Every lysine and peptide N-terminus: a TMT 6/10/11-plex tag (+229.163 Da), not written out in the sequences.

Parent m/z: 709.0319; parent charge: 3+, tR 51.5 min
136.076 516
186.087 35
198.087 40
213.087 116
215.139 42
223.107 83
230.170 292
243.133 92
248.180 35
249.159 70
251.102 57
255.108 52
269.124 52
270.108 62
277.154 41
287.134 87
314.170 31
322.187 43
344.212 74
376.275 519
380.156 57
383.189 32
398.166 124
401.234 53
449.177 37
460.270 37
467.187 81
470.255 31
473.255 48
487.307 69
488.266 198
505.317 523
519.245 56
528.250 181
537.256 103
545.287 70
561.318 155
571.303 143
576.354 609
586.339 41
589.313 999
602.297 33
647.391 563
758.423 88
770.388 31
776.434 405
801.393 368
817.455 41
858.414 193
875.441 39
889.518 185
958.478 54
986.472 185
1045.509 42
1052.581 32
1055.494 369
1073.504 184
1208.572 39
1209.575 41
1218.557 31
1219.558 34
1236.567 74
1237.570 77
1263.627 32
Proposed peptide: NGSTPDGQSYLEAAEK
Confidence in the match: 99%
Alternatives: n/a
Modified residues: only the fixed ones
Formula: C85[13C]8H147N21[15N]2O33
Monoisotopic mass: 2124.0741 Da
Precursor mass error: -0.1 ppm
Share of listed intensity explained: 87%
Bonds covered: 14 of 15
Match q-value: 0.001
Protein match: RE44624p (BcDNA:RE44624, Q8MYY7)
Residues: 98-113
Order not fixed by the main ion series: P5-D6
Fragment ions:
  589.313 b4
  576.354 y3
  647.391 y4
  505.317 y2
  376.275 y1
  136.076 Imm-Y
  776.434 y5
  1055.494 b9-H2O
  801.393 b6
  230.170 whole tag
  488.266 b3
  858.414 b7
  889.518 y6
  986.472 b8
  1073.504 b9
  561.318 a4
  571.303 b4-H2O
  398.166 internal PDGQ
  213.087 internal PD
  243.133 internal LE
  758.423 y5-H2O
  223.107 internal SY-CO
  1237.570 b10 isotope
  344.212 b1
  1236.567 b10
  249.159 internal YL-CO
  487.307 y2-H2O
  270.108 internal PDG
  251.102 internal SY
  958.478 a8
  401.234 b2
  1045.509 a9
  215.139 internal LE-CO
  1209.575 a10 isotope
  277.154 internal YL
  1208.572 a10
  460.270 a3
  186.087 internal GQ
  1219.558 b10-H2O isotope
  1052.581 y7
  470.255 b3-H2O
  1218.557 b10-H2O
  314.170 internal LEA

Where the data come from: Sample: Drosophila melanogaster. Recorded for this sample: run type: fraction series; strain: w1118; material: thorax (skeletal muscle), male; mixed conditions: age 1 week and 8 weeks; fraction: 3. Digestion of the proteins employed trypsin. The peptide ions were fragmented by HCD; the mass spectrometer was Orbitrap Fusion.